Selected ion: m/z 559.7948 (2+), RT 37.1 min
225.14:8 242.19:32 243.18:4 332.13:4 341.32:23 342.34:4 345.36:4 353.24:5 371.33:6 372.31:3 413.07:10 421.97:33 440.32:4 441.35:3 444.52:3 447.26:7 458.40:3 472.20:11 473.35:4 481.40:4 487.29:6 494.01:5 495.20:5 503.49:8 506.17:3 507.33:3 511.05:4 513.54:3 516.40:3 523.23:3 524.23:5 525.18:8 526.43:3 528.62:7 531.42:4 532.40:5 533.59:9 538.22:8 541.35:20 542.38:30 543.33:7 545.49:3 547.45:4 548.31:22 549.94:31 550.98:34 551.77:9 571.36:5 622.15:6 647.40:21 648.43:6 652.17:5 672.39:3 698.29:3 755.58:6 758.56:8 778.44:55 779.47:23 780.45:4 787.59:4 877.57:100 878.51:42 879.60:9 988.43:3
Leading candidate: LQVMVTDAGGK
Conf.: almost certain
Other contenders: nothing close
Calculated monoisotopic mass: 1117.5801 Da; Error: -4.6 ppm; Explained intensity: 56%; Bond coverage: 7 of 10; Protein match: Tln2 protein (Tln2, Q68FD6); Position in protein: 1675-1685; Observed mass: 1117.575 Da; Residues whose order the peaks leave open: A8-K11
Fragment matches: [(225.14, "b2-NH3"), (242.19, "b2"), (341.32, "b3"), (447.26, "y5"), (472.20, "b4"), (473.35, "b4 isotope"), (503.49, "y10 2+"), (548.31, "y6"), (550.98, "parent-H2O 2+"), (571.36, "b5"), (647.40, "y7"), (648.43, "y7 isotope"), (672.39, "b6"), (778.44, "y8"), (779.47, "y8 isotope"), (787.59, "b7"), (877.57, "y9"), (878.51, "y9 isotope")]

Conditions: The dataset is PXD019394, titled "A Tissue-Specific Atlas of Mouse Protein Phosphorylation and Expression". Sample: Mus musculus. Digestion protease: trypsin. Setup: LTQ Orbitrap, CID. Fragment m/z values are accurate only to about 0.5.